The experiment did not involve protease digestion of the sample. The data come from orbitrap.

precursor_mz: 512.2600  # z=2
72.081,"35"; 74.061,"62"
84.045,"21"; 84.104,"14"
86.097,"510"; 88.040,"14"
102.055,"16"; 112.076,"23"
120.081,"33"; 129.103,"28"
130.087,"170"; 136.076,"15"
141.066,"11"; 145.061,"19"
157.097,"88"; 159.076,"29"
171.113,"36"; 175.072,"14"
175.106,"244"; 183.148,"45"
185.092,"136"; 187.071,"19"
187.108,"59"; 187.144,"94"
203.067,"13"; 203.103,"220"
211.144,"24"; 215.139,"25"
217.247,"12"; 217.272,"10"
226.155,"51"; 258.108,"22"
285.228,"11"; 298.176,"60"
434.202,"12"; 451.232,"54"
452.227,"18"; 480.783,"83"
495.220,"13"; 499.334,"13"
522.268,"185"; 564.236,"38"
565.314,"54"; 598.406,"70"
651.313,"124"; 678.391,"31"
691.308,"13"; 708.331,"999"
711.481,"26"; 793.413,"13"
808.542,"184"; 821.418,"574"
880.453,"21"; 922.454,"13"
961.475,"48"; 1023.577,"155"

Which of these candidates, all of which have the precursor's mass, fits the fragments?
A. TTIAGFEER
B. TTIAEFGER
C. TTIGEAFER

Answer: C

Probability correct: 99%
Fragment ions: 74.06 -> a1; 84.05 -> E-H2O immonium; 86.10 -> L/I immonium; 102.06 -> E immonium; 120.08 -> F immonium; 159.08 -> internal GE-CO; 171.11 -> internal IG; 175.11 -> a2; 185.09 -> b2-H2O; 187.07 -> internal GE; 187.14 -> internal TI-CO; 203.10 -> b2; 215.14 -> internal TI; 258.11 -> internal GEA; 298.18 -> b3-H2O; 434.20 -> y3-NH3; 451.23 -> y3; 522.27 -> y4; 651.31 -> y5; 691.31 -> y6-NH3; 708.33 -> y6; 821.42 -> y7; 922.45 -> y8